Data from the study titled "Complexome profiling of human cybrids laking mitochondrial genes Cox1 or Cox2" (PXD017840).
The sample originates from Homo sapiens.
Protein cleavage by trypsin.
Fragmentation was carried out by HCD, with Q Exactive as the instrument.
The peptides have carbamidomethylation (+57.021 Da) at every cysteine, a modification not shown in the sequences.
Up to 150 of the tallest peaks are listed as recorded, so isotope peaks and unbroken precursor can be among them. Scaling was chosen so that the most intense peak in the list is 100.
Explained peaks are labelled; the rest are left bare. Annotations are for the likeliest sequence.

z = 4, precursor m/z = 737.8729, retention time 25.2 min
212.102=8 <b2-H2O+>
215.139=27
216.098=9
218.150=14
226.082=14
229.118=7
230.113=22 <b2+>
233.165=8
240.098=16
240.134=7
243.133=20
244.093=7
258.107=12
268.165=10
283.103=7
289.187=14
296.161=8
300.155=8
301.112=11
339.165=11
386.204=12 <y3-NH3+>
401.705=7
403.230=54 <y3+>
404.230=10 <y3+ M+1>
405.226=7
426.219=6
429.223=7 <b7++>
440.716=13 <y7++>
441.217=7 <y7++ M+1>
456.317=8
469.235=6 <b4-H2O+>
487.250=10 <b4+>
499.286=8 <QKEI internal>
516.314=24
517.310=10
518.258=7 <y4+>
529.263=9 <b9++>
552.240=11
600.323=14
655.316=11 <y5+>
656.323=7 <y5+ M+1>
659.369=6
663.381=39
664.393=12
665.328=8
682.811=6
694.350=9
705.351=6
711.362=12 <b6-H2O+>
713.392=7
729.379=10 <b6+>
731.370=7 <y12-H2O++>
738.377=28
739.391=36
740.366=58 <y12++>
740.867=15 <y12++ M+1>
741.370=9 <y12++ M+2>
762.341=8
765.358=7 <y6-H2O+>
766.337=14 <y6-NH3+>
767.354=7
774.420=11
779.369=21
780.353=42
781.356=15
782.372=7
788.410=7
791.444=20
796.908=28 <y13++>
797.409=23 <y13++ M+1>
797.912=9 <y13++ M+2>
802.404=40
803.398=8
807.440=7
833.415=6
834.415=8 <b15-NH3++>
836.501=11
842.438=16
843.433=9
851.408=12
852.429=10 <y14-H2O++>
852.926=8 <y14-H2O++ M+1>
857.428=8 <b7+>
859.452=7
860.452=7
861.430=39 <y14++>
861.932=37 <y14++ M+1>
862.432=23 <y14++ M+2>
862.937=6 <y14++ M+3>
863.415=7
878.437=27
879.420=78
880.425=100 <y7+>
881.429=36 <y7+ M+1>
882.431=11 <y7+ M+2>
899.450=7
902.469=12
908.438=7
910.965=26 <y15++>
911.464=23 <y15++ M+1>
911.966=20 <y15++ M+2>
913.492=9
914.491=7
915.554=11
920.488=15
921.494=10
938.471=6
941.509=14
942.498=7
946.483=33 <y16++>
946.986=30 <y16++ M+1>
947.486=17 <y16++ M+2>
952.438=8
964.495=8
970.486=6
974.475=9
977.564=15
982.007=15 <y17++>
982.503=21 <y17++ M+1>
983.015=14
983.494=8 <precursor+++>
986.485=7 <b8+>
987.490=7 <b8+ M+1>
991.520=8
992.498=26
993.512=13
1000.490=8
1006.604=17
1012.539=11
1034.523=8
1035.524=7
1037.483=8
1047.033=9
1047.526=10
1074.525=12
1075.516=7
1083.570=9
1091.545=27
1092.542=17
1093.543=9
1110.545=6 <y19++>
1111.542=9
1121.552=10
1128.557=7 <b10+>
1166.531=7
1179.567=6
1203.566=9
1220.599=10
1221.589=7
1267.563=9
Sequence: TQKEIEQEAAVELSQLRDPQHDLDR
Confidence: firm, 99%
Calculated mass: 2947.4635 Da
Protein match: Cytochrome b-c1 complex subunit Rieske, mitochondrial (UQCRFS1, P47985)
Location: 180-204
Order taken from the database: T1-Q2, K3-E4, I5-E6, S14-D18, P19-Q20, L23-R25
Looks chimeric with: LGEHNIDVLEGNEQFINAAK, 3+, precursor 737.71. Ions: 218.15 is y2+ | 289.19 is y3+ | 300.16 is b3+ | 516.31 is y5+ | 663.38 is y6+ | 779.37 is b7+ | 791.44 is y7+ | 878.44 is b8+ | 920.49 is y8+ | 991.52 is b9+ | 1034.52 is y9+ | 1091.55 is y10+